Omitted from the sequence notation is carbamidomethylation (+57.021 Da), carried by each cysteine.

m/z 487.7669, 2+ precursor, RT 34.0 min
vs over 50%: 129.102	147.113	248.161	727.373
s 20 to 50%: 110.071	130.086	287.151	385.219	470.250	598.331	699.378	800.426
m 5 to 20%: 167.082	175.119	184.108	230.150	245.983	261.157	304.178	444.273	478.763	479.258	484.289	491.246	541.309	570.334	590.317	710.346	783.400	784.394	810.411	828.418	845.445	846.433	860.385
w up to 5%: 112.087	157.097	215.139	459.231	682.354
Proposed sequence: RLDVGGETK (99%)
Chemical formula: C40H71N13O15 | Explained intensity: 80% | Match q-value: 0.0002 | Protein's organism: Dehalobacter restrictus
Fragment annotation: 112.087 (imm R-NH3), 129.102 (y1-H2O), 130.086 (y1-NH3), 147.113 (y1), 157.097 (internal VG), 230.150 (y2-H2O), 248.161 (y2), 287.151 (y6-NH3²⁺), 385.219 (b3), 478.763 (precursor-H2O²⁺), 479.258 (precursor-NH3²⁺), 484.289 (b4), 491.246 (y5), 541.309 (b5), 570.334 (a6), 590.317 (y6), 598.331 (b6), 699.378 (a7), 710.346 (b7-NH3), 727.373 (b7), 800.426 (a8), 810.411 (b8-H2O), 828.418 (b8)

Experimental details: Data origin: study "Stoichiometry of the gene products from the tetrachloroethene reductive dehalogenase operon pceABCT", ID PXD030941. Organism of origin: Dehalobacter restrictus. Digestion was done with trypsin. MS instrument: Orbitrap Exploris 480 | fragmentation: HCD.